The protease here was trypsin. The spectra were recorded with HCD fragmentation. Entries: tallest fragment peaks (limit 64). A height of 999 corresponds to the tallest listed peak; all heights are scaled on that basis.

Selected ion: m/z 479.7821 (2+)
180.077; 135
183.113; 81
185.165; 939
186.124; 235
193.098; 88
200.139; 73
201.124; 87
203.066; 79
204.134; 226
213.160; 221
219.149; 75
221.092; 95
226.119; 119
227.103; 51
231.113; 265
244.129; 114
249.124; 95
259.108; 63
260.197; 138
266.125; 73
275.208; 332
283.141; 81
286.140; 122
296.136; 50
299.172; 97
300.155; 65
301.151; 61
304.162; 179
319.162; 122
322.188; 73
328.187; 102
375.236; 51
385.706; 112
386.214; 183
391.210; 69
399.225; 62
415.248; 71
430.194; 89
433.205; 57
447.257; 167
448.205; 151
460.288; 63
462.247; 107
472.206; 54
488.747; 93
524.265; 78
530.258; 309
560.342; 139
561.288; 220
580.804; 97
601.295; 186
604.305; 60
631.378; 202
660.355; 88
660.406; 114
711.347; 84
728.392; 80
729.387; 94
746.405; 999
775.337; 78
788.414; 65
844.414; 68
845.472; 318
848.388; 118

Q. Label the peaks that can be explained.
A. 275.208 [y2 +KK]; 447.257 [y4 +GD]; 560.342 [y5 +L]; 631.378 [y6 +A]; 746.405 [y7 +D]; 845.472 [y8 +V]; 213.160 [b2 +IV]; 328.187 [b3 +D]; 399.225 [b4 +A]; 728.392 [y7-H2O]; 185.165 [a2]; 286.140 [int VDA]; 300.155 [int DAL]; 301.151 [int GDK]

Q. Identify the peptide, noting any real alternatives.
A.
1. IVDALGDKK, probability 99%

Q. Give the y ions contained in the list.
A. y2, y4, y5, y6, y7 and y8.

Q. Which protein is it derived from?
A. Imidazoleglycerol-phosphate dehydratase (hisB, Q8KEF4), residues 80 to 88.

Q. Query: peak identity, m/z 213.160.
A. For m/z 213.160, the assignment is b2: the first 2 residues (IV), charge 1+.